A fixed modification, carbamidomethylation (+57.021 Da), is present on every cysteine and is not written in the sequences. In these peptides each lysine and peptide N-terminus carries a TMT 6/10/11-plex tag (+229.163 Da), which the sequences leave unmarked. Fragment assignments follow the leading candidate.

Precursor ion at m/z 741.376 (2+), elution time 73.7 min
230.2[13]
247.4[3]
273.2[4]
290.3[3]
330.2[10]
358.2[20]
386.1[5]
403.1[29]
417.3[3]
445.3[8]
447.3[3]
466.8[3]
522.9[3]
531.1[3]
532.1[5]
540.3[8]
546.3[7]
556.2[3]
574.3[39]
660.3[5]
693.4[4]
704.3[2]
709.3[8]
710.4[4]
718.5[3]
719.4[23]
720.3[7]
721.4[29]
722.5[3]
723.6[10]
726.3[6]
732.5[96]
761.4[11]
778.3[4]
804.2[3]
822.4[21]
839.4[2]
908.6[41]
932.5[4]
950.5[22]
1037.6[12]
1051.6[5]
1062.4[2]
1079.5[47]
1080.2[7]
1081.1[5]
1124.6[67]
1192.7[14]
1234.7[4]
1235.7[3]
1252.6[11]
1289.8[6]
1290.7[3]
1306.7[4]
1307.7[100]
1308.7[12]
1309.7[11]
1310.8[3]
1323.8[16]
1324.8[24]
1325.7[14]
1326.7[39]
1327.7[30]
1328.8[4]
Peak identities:
273.2,y2-NH3
290.3,y2
330.2,a1
358.2,b1
386.1,y3-NH3
403.1,y3
417.3,a2
445.3,b2
532.1,y4
546.3,a3
556.2,b3-H2O
574.3,b3
660.3,y5
693.4,a4
704.3,b4-NH3
721.4,b4
722.5,b4 isotope
732.5,precursor-H2O 2+
761.4,y6
822.4,b5
908.6,y7
932.5,b6-H2O
950.5,b6
1037.6,y8
1051.6,a7
1079.5,b7
1124.6,y9
1192.7,b8
1307.7,b9
1308.7,b9 isotope
Assignment: QSEFTQELDR, probability 99%
Molecular formula: C60[13C]4H101N16[15N]O23; Intensity explained: 68%; Cleavages seen: 9 of 9; Protein match: DNA-directed RNA polymerase I subunit RPA49 (PAPYR_5341, A0ABQ8UHY2); Position in protein: 174-183; Precursor neutral mass: 1480.737 Da; Order not shown by the fragments: none

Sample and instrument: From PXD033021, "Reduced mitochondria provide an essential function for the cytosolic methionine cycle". Organism(s): Paratrimastix pyriformis. Sample details: material: cells; tmt channels: differential centrifugation subcellular fractions (LOPIT). Peptides were produced with trypsin as the protease. MS instrument: Orbitrap Fusion | fragmentation: CID. Fragment tolerance: 0.5 m/z.